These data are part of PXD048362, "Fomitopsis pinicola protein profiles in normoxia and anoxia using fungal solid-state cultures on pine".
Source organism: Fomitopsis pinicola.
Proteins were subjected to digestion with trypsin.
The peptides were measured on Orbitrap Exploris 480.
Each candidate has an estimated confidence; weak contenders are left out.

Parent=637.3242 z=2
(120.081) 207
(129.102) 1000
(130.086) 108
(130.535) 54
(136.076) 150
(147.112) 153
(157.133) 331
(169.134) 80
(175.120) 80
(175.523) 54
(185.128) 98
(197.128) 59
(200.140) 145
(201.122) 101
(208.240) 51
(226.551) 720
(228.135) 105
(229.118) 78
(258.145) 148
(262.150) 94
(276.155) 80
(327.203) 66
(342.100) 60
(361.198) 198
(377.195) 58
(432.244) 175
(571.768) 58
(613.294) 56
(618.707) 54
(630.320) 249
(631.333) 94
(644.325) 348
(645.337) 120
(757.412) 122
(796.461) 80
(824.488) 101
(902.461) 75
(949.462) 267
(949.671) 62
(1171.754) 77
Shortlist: {"(pyro)-QGGYKLPDGVEK": "90%"}
Theoretical neutral mass: 1272.6350 Da
Share of listed intensity explained: 42%
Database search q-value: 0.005
Neutral mass: 1272.634 Da
Assignments: 147.112 -> y1, 276.155 -> y2, 432.244 -> y4, 644.325 -> y6, 757.412 -> y7, 630.320 -> b6, 129.102 -> y1-18, 130.086 -> y1-17, 258.145 -> y2-18, 613.294 -> b6-17, 136.076 -> immonium Y